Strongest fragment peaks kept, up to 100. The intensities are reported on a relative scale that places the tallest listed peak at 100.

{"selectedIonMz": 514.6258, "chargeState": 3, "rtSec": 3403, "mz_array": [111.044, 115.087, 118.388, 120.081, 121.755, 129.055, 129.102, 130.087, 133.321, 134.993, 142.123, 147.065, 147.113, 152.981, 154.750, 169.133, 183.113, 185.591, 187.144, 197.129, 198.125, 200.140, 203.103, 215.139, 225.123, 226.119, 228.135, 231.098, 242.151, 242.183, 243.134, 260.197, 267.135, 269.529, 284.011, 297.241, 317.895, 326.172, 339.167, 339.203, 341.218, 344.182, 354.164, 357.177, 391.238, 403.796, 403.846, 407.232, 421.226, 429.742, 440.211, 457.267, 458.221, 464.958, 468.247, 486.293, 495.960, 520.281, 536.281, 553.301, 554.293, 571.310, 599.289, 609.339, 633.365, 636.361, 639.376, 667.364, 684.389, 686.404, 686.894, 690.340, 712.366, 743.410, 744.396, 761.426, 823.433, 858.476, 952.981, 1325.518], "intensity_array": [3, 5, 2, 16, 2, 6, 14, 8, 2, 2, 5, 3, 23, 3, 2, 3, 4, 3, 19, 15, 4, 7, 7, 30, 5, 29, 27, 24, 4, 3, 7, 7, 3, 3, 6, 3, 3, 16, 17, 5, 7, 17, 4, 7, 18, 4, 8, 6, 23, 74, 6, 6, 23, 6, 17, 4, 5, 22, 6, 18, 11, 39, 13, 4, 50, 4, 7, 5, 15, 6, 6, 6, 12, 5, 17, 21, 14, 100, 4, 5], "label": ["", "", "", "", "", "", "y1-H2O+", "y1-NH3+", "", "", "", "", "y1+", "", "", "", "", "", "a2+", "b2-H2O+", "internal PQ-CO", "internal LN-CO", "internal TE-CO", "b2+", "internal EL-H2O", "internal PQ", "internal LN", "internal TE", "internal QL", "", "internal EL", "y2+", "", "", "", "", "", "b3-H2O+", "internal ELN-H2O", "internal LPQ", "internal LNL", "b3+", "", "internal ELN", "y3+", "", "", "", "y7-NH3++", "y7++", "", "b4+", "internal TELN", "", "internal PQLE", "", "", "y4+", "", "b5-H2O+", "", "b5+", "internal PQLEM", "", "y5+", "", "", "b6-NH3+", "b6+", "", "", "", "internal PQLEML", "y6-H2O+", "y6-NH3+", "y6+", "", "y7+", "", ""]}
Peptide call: ITELNLPQLEMLK
Estimated confidence: 99%
Formula: C69H120N16O21S | Calculated monoisotopic mass: 1540.8535 Da | Mass error: +1.4 ppm | Backbone bonds with an ion: 11 of 12 | Order not fixed by the main ion series: I1-T2

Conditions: The sample was obtained from Homo sapiens. The method of fragmentation was HCD.